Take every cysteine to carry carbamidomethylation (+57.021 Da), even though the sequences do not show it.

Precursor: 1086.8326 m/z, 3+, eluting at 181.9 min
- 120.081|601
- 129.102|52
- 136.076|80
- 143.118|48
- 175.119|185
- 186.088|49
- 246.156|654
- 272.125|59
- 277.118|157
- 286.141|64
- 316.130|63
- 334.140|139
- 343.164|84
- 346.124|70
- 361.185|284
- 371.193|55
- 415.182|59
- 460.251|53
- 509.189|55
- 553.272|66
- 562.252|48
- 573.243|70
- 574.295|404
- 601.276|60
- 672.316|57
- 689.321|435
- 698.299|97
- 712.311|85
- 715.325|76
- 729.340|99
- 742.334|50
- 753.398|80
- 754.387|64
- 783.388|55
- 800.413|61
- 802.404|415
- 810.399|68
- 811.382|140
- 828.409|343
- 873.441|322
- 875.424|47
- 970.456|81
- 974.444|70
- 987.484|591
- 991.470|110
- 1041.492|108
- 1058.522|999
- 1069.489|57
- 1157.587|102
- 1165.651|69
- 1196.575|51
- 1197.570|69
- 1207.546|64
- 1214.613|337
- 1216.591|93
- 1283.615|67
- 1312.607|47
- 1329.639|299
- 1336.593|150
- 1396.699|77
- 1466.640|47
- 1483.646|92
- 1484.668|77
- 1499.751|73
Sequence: VGVDTENIYTDEFFEGLDGVANALDNVDAR
Estimated probability: 90%
Chemical formula: C141H212N36O53
Explained intensity: 86%
Backbone bonds with an ion: 21 of 29
Protein match: E1 ubiquitin-activating enzyme (DPMN_121144, A0A9D4JP70)
Residues: 544-573
Observed mass: 3257.476 Da
Order taken from the database: V1-D4, T5-N7, T10-D11, F14-E15, G16-L17
Assignments: F immonium = 120.08, a2+ = 129.10, Y immonium = 136.08, y1+ = 175.12, int(AN) = 186.09, y2+ = 246.16, int(GVD) = 272.13, int(EF) = 277.12, int(GLD) = 286.14, int(FEG-H2O) = 316.13, int(FEG) = 334.14, int(LDN) = 343.16, int(DTE) = 346.12, y3+ = 361.19, b4+ = 371.19, int(EGLD) = 415.18, y4+ = 460.25, int(YTDE) = 509.19, y5+ = 574.30, y6+ = 689.32, b7-NH3+ = 698.30, b7+ = 715.33, a8+ = 800.41, y7+ = 802.40, b8-H2O+ = 810.40, b8-NH3+ = 811.38, b8+ = 828.41, y8+ = 873.44, y9-NH3+ = 970.46, b9-NH3+ = 974.44, y9+ = 987.48, b9+ = 991.47, y10-NH3+ = 1041.49, y10+ = 1058.52, y11+ = 1157.59, b11+ = 1207.55, y12+ = 1214.61, y13-NH3+ = 1312.61, y13+ = 1329.64, b12+ = 1336.59, b13-NH3+ = 1466.64, b13+ = 1483.65, y15+ = 1499.75

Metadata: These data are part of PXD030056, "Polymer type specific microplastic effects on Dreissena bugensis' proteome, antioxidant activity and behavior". Species: Dreissena rostriformis bugensis. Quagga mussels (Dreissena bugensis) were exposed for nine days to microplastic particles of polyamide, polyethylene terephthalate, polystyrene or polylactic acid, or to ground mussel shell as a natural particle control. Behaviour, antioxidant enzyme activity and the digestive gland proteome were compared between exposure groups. Recorded for this sample: material: digestive gland. Digestion protease: trypsin. Spectrometer: Q Exactive HF-X.